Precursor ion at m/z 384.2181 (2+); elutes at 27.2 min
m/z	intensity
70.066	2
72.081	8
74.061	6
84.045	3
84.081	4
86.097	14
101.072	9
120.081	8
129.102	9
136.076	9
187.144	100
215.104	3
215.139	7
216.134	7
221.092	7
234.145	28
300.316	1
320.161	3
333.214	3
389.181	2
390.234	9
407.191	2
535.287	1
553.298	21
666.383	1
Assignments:
* 234.145 = y2
* 333.214 = y3
* 390.234 = y4
* 553.298 = y5
* 666.383 = y6
* 215.139 = b2
* 129.102 = y1-H2O
* 216.134 = y2-H2O
* 535.287 = y5-H2O
* 74.061 = a1
* 187.144 = a2
* 221.092 = int. YG
* 320.161 = int. YGV
* 407.191 = int. YGVS
* 72.081 = immonium V
* 84.081 = immonium K-NH3
* 86.097 = immonium L/I
* 136.076 = immonium Y
Peptide matches:
#1 TIYGVSK: almost certain, 99%
Formula: C35H58N8O11
Explained intensity: 89%
Backbone bonds with an ion: 5 of 6
Protein: L-threonine 3-dehydrogenase, mitochondrial (Tdh, Q8K3F7)
Protein positions: 193-199
Order taken from the database: S6-K7

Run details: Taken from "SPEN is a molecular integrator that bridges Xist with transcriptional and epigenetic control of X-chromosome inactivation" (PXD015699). The analysed material came from Mus musculus. Sample conditions: material: nuclear extract; extract: GFP-trap immunoprecipitate. The digest was prepared with trypsin. The measurements used Q Exactive HF-X as the mass spectrometer and HCD for fragmentation.